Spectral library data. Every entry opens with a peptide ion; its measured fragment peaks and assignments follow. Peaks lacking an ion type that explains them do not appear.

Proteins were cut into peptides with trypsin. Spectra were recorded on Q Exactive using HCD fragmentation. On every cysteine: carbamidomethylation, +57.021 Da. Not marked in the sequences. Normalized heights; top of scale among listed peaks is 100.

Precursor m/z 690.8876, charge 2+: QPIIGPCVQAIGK
m/z=101.071, y=13, ion=a1+
m/z=129.102, y=100, ion=y1-H2O+
m/z=130.086, y=28, ion=y1-NH3+
m/z=133.043, y=25, ion=imm. C(cam)
m/z=147.113, y=46, ion=y1+
m/z=204.134, y=28, ion=y2+
m/z=208.108, y=11, ion=b2-H2O+
m/z=226.119, y=8, ion=b2+
m/z=388.254, y=6, ion=y4+
m/z=436.735, y=7, ion=y8++
m/z=872.468, y=8, ion=y8+
m/z=929.484, y=20, ion=y9+
m/z=1046.544, y=7, ion=b10-H2O+
Probability correct: 0.99

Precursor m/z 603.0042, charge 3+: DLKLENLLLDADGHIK
m/z=129.102, y=100, ion=y1-H2O+
m/z=130.086, y=23, ion=y1-NH3+
m/z=147.113, y=31, ion=y1+
m/z=201.123, y=71, ion=a2+
m/z=229.118, y=31, ion=b2+
m/z=308.172, y=13, ion=int GHI
m/z=454.278, y=37, ion=y4+
m/z=569.307, y=18, ion=y5+
m/z=640.342, y=44, ion=y6+
m/z=696.354, y=23, ion=b6-NH3+
m/z=713.382, y=59, ion=b6+
m/z=755.368, y=89, ion=y7+
m/z=809.438, y=22, ion=b7-NH3+
m/z=826.467, y=55, ion=b7+
m/z=868.451, y=76, ion=y8+
m/z=939.551, y=12, ion=b8+
m/z=981.530, y=14, ion=y9+
Probability correct: 0.99

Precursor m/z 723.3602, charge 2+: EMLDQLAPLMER
m/z=101.071, y=22, ion=imm. Q
m/z=102.055, y=19, ion=a1+
m/z=104.053, y=14, ion=imm. M
m/z=141.102, y=7, ion=int AP-CO
m/z=157.133, y=13, ion=int LA-CO
m/z=158.092, y=7, ion=y1-NH3+
m/z=169.097, y=9, ion=int AP
m/z=175.119, y=56, ion=y1+
m/z=183.149, y=12, ion=int PL-CO
m/z=185.128, y=10, ion=int LA
m/z=201.123, y=19, ion=int LD-CO
m/z=211.144, y=11, ion=int PL
m/z=229.117, y=24, ion=int LD
m/z=233.095, y=56, ion=a2+
m/z=242.151, y=7, ion=int QL
m/z=243.080, y=12, ion=b2-H2O+
m/z=244.092, y=23, ion=int DQ
m/z=261.090, y=46, ion=b2+
m/z=304.161, y=8, ion=y2+
m/z=356.163, y=17, ion=b3-H2O+
m/z=357.177, y=26, ion=int LDQ
m/z=435.201, y=8, ion=y3+
m/z=471.186, y=13, ion=b4-H2O+
m/z=628.310, y=9, ion=y5-NH3+
m/z=645.338, y=100, ion=y5+
m/z=716.375, y=91, ion=y6+
m/z=829.460, y=49, ion=y7+
m/z=940.493, y=15, ion=y8-NH3+
m/z=957.520, y=29, ion=y8+
m/z=1072.546, y=44, ion=y9+
m/z=1185.631, y=16, ion=y10+
Probability correct: 0.99